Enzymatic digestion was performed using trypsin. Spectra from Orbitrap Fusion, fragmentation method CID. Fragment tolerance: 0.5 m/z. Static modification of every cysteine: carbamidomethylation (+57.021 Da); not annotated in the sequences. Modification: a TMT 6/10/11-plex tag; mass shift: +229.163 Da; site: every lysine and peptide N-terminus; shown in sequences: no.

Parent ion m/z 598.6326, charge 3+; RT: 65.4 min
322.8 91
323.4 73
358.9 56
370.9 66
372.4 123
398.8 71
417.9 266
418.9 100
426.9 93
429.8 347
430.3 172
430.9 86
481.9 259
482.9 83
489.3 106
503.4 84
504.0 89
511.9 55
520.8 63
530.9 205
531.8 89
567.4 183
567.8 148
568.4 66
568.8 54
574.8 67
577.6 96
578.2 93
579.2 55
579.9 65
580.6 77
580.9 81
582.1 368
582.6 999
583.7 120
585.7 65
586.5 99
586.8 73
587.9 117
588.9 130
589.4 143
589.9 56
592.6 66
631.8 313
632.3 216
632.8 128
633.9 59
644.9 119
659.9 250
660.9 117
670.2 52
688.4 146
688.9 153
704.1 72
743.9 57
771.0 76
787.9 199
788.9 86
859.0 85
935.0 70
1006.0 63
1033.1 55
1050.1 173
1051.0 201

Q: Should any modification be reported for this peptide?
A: No modification to report.

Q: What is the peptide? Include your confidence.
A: DHYVDFQELGWR (secure, 99%)

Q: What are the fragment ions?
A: 417.9 -> y_3; 530.9 -> y_4; 659.9 -> y_5; 787.9 -> y_6; 935.0 -> y_7; 1050.1 -> y_8; 481.9 -> b_2; 644.9 -> b_3; 322.8 -> b_3++; 743.9 -> b_4; 372.4 -> b_4++; 859.0 -> b_5; 429.8 -> b_5++; 1006.0 -> b_6; 503.4 -> b_6++; 567.4 -> b_7++; 631.8 -> b_8++; 688.9 -> b_9++; 771.0 -> y_6-NH3; 418.9 -> y_3 13C; 482.9 -> b_2 13C; 531.8 -> y_4 13C; 660.9 -> y_5 13C; 788.9 -> y_6 13C